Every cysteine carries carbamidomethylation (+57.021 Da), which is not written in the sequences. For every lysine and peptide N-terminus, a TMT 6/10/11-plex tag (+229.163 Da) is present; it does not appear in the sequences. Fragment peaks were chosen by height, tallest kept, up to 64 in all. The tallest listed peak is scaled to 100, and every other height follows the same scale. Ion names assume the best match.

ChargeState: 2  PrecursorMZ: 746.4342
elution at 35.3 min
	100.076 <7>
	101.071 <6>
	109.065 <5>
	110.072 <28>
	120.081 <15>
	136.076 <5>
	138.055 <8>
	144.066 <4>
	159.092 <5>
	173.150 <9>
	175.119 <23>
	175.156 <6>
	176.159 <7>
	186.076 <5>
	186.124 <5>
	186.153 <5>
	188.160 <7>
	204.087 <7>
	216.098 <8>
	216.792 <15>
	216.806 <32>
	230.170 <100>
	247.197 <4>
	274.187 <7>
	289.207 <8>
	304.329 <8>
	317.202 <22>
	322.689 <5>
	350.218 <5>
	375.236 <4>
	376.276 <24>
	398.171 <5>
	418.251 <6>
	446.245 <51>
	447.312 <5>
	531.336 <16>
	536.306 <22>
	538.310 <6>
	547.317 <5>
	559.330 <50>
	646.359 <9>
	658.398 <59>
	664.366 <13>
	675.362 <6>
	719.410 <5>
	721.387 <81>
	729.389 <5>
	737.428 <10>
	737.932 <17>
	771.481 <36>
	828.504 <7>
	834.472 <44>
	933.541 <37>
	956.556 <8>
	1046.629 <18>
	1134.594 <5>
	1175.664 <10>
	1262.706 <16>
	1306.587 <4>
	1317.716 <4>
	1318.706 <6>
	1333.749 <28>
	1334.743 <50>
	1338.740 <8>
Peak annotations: y1 +K (376.28); y2 +C (536.31); y3 +Q (664.37); y4 +G (721.39); y5 +I (834.47); y6 +V (933.54); y7 +I (1046.63); y8 +E (1175.66); b1 +S (317.20); b2 +E (446.25); b3 +I (559.33); b4 +V (658.40); b5 +I (771.48); b6 +G (828.50); b7 +Q (956.56); y3-H2O (646.36); a1 (289.21); a2 (418.25); a3 (531.34); prec-H2O^2 (737.43); imm Q (101.07); whole tag (230.17)
Top hit: SEIVIGQCK, high, 99%
Mass error: +0.4 ppm; Share of listed intensity explained: 61%; Protein: Histidine-rich glycoprotein (HRG, P04196); Protein positions: 98-106; Taxon: Homo sapiens; Observed mass: 1490.854 Da; Stretches of unproven order: none

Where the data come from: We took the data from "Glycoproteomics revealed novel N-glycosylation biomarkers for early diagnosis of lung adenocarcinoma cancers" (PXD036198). The biological material was derived from Homo sapiens. Experimental condition: material: blood plasma; extract: HILIC-enriched N-glycopeptides, deglycosylated with PNGase F; mixed groups: stage I lung adenocarcinoma and healthy controls. The digest was prepared with trypsin. How were the spectra acquired? On Q Exactive HF, using HCD.